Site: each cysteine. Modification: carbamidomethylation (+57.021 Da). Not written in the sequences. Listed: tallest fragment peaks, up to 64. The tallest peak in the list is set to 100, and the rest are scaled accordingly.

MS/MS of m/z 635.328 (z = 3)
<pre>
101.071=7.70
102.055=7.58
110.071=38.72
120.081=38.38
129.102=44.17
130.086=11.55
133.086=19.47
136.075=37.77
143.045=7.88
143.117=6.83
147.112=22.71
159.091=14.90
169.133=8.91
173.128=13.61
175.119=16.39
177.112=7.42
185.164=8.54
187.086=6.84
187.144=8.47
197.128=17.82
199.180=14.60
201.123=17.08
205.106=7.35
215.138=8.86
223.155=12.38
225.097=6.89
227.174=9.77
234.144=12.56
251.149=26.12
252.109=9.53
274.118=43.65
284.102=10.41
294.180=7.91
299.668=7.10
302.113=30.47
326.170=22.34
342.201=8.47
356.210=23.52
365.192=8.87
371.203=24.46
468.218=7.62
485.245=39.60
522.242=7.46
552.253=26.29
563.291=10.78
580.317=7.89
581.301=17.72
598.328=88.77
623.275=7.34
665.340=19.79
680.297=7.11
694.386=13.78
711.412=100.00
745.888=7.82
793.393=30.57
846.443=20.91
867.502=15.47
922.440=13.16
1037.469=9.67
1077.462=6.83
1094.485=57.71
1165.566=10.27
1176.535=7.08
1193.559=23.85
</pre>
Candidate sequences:
1. DWLHLQEDGVIINHSK (very strong)
Molecular formula: C85H130N24O26 | Calculated mass: 1902.9588 Da | Explained intensity: 73% | Precursor neutral mass: 1902.962 Da | Residues the ladder does not order: D1-W2, L3-H4
Annotation: y(1) at 147.11, y(2) at 234.14, y(3) at 371.20, y(4) at 485.25, y(5) at 598.33, y(5)^2 at 299.67, y(6) at 711.41, y(6)^2 at 356.21, y(8) at 867.50, b(2) at 302.11, b(4) at 552.25, b(5) at 665.34, b(6) at 793.39, b(7) at 922.44, b(8) at 1037.47, b(9) at 1094.49, b(10) at 1193.56, y(1)-H2O at 129.10, y(1)-NH3 at 130.09, y(4)-NH3 at 468.22, y(5)-H2O at 580.32, y(5)-NH3 at 581.30, y(6)-NH3 at 694.39, b(2)-H2O at 284.10, b(9)-NH3 at 1077.46, b(10)-NH3 at 1176.54, a(2) at 274.12, a(10) at 1165.57, II-CO internal at 199.18, LH-CO internal at 223.16, HS internal at 225.10, II internal at 227.17, LH internal at 251.15, NH internal at 252.11, INH internal at 365.19, Q immonium at 101.07, E immonium at 102.06, H immonium at 110.07, W immonium at 159.09

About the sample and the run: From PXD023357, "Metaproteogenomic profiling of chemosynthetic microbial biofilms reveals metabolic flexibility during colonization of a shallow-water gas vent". The digest was prepared with trypsin.